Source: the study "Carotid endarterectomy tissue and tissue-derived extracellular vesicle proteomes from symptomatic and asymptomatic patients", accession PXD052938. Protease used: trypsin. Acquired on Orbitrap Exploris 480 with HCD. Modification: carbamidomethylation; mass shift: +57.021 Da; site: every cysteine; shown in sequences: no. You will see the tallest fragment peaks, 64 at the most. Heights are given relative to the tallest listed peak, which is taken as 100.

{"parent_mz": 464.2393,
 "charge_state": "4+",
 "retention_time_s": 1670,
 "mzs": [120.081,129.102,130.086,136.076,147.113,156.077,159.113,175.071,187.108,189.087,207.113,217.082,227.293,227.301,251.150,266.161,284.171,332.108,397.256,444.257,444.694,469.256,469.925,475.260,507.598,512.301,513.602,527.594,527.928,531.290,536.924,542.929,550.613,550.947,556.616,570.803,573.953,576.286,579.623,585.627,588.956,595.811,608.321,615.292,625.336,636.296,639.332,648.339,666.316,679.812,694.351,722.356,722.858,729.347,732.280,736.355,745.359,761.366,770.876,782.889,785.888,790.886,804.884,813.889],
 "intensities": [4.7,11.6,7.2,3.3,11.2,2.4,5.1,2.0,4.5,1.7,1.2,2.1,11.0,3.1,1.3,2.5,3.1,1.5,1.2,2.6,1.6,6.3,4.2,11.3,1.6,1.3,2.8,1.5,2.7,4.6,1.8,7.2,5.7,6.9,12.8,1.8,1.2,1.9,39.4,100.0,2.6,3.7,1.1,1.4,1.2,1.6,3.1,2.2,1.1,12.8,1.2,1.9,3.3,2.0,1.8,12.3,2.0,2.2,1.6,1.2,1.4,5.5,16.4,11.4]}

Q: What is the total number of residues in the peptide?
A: A total of 15 residues.

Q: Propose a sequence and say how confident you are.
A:
1. VSEDERDRVLEELHK	99%

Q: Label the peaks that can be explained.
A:
147.113 y1
284.171 y2
397.256 y3
512.301 y8++
475.260 y11+++
513.602 y12+++
556.616 y13+++
585.627 y14+++
187.108 b2
729.347 b12++
785.888 b13++
129.102 y1-H2O
130.086 y1-NH3
266.161 y2-H2O
159.113 a2
189.087 SE-CO internal
217.082 SE internal
251.150 LH internal
332.108 SED internal

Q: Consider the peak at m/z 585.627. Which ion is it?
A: m/z 585.627 is y14+++: the last 14 residues (SEDERDRVLEELHK), charge 3+.

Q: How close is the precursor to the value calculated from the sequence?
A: +0.1 ppm, based on a calculated m/z of 464.2393.

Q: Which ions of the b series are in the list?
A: b2, b12 and b13.